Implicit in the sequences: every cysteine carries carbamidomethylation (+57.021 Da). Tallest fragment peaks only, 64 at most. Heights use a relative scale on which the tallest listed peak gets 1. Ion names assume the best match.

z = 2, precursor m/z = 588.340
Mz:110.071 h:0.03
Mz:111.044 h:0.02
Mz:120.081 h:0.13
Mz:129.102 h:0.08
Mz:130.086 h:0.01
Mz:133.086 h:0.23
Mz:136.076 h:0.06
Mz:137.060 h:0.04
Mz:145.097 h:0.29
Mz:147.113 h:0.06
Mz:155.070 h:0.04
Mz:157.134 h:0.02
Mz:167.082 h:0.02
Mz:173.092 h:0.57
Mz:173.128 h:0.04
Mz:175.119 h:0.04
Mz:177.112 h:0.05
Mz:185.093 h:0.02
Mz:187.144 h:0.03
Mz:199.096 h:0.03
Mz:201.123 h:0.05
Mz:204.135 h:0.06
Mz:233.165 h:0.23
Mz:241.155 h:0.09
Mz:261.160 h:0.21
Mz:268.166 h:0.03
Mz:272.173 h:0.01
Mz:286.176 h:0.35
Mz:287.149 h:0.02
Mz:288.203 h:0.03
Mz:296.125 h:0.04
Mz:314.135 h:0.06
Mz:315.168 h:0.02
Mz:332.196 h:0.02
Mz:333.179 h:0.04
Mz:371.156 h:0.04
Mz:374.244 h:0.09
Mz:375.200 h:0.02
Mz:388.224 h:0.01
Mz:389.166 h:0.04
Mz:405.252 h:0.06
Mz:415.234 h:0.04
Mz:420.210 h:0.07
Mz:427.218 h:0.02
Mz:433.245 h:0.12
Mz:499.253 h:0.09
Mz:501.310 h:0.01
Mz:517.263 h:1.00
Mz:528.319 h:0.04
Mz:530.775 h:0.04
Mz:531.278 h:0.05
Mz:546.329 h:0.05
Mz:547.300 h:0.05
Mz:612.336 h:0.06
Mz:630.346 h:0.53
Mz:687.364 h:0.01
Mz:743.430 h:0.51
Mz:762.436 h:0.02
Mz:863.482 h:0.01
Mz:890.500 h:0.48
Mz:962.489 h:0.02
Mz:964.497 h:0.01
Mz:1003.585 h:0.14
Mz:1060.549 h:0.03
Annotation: y1 +K = 147.113 | y2 +G = 204.135 | y3 +E = 333.179 | y4 +S = 420.210 | y5 +P = 517.263 | y6 +L = 630.346 | y7 +I = 743.430 | y8 +F = 890.500 | y9 +L = 1003.585 | b2 +TA = 173.092 | b3 +L = 286.176 | b4 +F = 433.245 | b5 +I = 546.329 | y1-H2O = 129.102 | y1-NH3 = 130.086 | y3-H2O = 315.168 | y5-H2O = 499.253 | y6-H2O = 612.336 | b3-H2O = 268.166 | b4-H2O = 415.234 | b5-H2O = 528.319 | a2 = 145.097 | a4 = 405.252 | internal PS-H2O = 167.082 | internal PS = 185.093 | internal LF-CO = 233.165 | internal LF = 261.160 | internal PSE-H2O = 296.125 | internal PSE = 314.135 | internal ALF = 332.196 | internal PSEG = 371.156 | internal LFI = 374.244 | internal LPSE = 427.218 | immonium F = 120.081
Putative IDs:
  TALFILPSEGK (confidence 99%)
Mods: none; Formula: C55H90N12O16; Backbone bonds with an ion: 9 of 10; Protein: Plasma serine protease inhibitor (SERPINA5, P05154); Location: 264-274; Organism: Homo sapiens; Order not shown by the fragments: T1-A2

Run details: Source organism: Homo sapiens. Fragmentation | HCD.